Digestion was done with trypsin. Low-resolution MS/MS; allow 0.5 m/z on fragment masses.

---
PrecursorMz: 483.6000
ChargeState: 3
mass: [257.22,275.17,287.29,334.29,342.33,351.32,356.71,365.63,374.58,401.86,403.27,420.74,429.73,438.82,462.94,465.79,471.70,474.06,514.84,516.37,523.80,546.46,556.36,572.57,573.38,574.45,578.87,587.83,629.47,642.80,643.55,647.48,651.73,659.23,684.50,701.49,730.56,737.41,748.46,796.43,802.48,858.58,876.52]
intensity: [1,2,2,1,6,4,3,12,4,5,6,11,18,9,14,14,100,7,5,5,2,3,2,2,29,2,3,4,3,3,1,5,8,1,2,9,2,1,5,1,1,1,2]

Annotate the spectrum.
403.27 y3; 516.37 y4; 573.38 y5; 701.49 y6; 351.32 y6++; 802.48 y7; 401.86 y7++; 342.33 b4; 546.46 b6; 647.48 b7; 748.46 b8; 876.52 b9; 438.82 b9++; 523.80 b11++; 587.83 b12++; 556.36 y5-NH3; 471.70 y9-H2O++; 629.47 b7-H2O; 365.63 b8-H2O++; 429.73 b9-H2O++; 514.84 b11-H2O++; 578.87 b12-H2O++; 574.45 y5 isotope

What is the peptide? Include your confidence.
KGGVFGTTQGLQQK, probability 0.99

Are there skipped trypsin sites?
1; cleavage was missed after K1.

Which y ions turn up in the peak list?
y3, y4, y5, y6 and y7.

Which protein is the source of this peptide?
Pyruvate dehydrogenase E1 component subunit beta (NWMN_1422, A0A0H3KGN6), residues 34 to 47.

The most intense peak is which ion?
The identity of the m/z 471.70 peak is y9-H2O++: the last 9 residues (GTTQGLQQK), charge 2+ after loss of water.